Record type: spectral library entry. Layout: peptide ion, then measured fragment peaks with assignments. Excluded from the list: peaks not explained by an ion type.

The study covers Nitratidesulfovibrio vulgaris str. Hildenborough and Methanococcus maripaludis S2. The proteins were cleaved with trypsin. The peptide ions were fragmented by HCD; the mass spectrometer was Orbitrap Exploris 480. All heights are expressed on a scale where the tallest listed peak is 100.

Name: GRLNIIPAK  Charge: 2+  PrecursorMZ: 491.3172
(129.1027 58) y1-H2O,
(130.0868 31) y1-NH3,
(147.1133 56) y1,
(218.1508 18) y2,
(297.1946 5) y3-H2O,
(315.2040 73) y3,
(441.2592 9) b4,
(526.3499 14) a5,
(554.3438 55) b5,
(639.4337 48) a6,
(667.4275 100) b6
Confidence in the match: 0.98

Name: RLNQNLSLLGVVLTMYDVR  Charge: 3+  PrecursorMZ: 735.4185
(136.0762 31) Y immonium,
(274.1880 44) y2,
(404.7208 27) b7-H2O^2,
(461.2733 35) b8-H2O^2,
(552.2723 23) y4,
(555.3313 40) b10^2,
(683.3217 41) y5,
(784.3704 100) y6,
(808.4423 49) b7-H2O,
(897.4536 77) y7,
(939.5392 72) b8,
(996.5281 60) y8,
(1109.6481 77) b10,
(1152.6023 51) y10,
(1208.7140 32) b11
Confidence in the match: 0.99

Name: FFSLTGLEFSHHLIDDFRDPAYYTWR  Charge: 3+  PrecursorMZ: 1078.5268
(120.0814 46) F immonium,
(175.1199 18) y1,
(267.1506 51) a2,
(295.1454 37) b2,
(364.1671 35) b3-H2O,
(382.1779 44) b3,
(477.2520 13) b4-H2O,
(687.8367 100) y10^2,
(745.3514 30) y11^2,
(748.4053 7) b7-H2O,
(802.8621 8) y12^2,
(859.4133 10) y6,
(915.9496 20) y14^2,
(951.4646 13) y23^3,
(956.4664 68) y7,
(980.4835 37) y24^3,
(984.4809 32) y15^2,
(1029.5092 13) y25^3,
(1053.0159 18) y16^2,
(1072.5295 21) precursor-H2O^3,
(1096.5322 31) y17^2,
(1139.5566 14) b19^2,
(1170.0612 45) y18^2,
(1225.5702 7) y19-H2O^2,
(1234.5854 52) y19^2,
(1291.1228 19) y20^2,
(1311.1292 9) y21-NH3^2,
(1319.6403 78) y21^2,
(1361.6549 13) y22-NH3^2,
(1370.1648 66) y22^2,
(1374.6770 10) y10,
(1426.7118 12) y23^2,
(1470.2235 31) y24^2,
(1489.7106 7) y11
Confidence in the match: 0.99